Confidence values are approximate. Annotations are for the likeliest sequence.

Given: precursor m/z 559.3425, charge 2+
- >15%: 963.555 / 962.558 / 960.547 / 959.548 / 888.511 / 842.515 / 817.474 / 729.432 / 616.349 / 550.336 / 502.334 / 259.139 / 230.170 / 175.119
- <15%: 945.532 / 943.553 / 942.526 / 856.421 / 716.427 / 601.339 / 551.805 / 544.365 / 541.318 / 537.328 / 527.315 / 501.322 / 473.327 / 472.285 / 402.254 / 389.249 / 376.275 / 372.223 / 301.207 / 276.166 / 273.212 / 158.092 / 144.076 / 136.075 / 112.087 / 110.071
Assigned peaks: 175.119 = y(1)+ +R; 276.166 = y(2)+ +T; 389.249 = y(3)+ +I; 502.334 = y(4)+ +L; 716.427 = y(6)+ +VD; 817.474 = y(7)+ +T; 301.207 = b(1)+ +(tmt)-A; 402.254 = b(2)+ +T; 501.322 = b(3)+ +V; 616.349 = b(4)+ +D; 729.432 = b(5)+ +L; 842.515 = b(6)+ +I; 158.092 = y(1)-NH3+; 259.139 = y(2)-NH3+; 372.223 = y(3)-NH3+; 273.212 = a(1)+; 473.327 = a(3)+; 550.336 = precursor-H2O++; 112.087 = imm R-NH3; 230.170 = whole tag
Best candidate: (tmt)-ATVDLITR (99%)
Mods: a TMT 6/10/11-plex tag on the N-terminus; Calculated mass: 1116.6706 Da; Precursor error: -0.1 ppm; Share of listed intensity explained: 63%; Backbone bonds with an ion: 7 of 7; From protein: Fatty acid synthase (FASN, A0ABI7YDG3); Residues: 2556-2563; Neutral mass: 1116.670 Da

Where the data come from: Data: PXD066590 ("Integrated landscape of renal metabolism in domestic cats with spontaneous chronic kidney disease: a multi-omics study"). The sample originates from Felis catus. The sample: material: kidney cortex. Proteins were cut into peptides with trypsin. Mass spectrometer: Orbitrap Fusion Lumos.